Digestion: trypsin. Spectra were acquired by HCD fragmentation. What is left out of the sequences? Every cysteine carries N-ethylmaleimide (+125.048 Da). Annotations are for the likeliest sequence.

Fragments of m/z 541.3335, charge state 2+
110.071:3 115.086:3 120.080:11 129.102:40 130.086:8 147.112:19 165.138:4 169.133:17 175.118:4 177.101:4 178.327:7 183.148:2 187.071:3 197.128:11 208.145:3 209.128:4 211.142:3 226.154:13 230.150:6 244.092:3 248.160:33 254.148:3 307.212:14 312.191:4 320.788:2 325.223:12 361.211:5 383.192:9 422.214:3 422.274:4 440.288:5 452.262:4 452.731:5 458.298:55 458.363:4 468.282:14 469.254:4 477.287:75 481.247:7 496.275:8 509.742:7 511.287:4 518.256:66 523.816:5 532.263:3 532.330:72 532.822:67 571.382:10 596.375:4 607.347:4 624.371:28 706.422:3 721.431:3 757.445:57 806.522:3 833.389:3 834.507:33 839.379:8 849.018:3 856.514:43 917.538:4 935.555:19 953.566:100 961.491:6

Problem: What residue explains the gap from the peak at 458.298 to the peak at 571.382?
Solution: The separation is 113.084, consistent with leucine or isoleucine (L/I) at residue mass 113.084.

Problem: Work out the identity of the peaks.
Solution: 147.11 -> y(1), 248.16 -> y(2), 458.30 -> y(4), 571.38 -> y(5), 757.45 -> y(7), 856.51 -> y(8), 953.57 -> y(9), 477.29 -> y(9)²⁺, 226.15 -> b(2), 325.22 -> b(3), 511.29 -> b(5), 624.37 -> b(6), 361.21 -> b(7)²⁺, 834.51 -> b(8), 935.56 -> b(9), 468.28 -> b(9)²⁺, 129.10 -> y(1)-H2O, 130.09 -> y(1)-NH3, 230.15 -> y(2)-H2O, 440.29 -> y(4)-H2O, 208.15 -> b(2)-H2O, 209.13 -> b(2)-NH3, 307.21 -> b(3)-H2O, 607.35 -> b(6)-NH3, 917.54 -> b(9)-H2O, 596.38 -> a(6), 532.33 -> prec-H2O²⁺, 532.82 -> prec-NH3²⁺, 169.13 -> internal PV-CO, 183.15 -> internal IP-CO, 187.07 -> internal GE, 197.13 -> internal PV, 211.14 -> internal IP, 254.15 -> internal PVG, 312.19 -> internal PLT, 383.19 -> internal PVGE, 496.28 -> internal PVGEI

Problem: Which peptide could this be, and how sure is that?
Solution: KPVGEIPLTK
Confidence: 0.99

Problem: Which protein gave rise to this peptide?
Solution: Fatty acid synthase subunit alpha (FGENESH: predicted gene_1.360, A0A0K3C4G6, Rhodotorula toruloides), residues 1043 to 1052.

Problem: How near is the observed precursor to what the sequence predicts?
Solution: The calculated m/z is 541.3344, so the error is -1.7 ppm.

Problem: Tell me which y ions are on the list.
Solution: y1, y2, y4, y5, y7, y8 and y9.

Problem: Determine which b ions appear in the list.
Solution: b2, b3, b5, b6, b7, b8 and b9.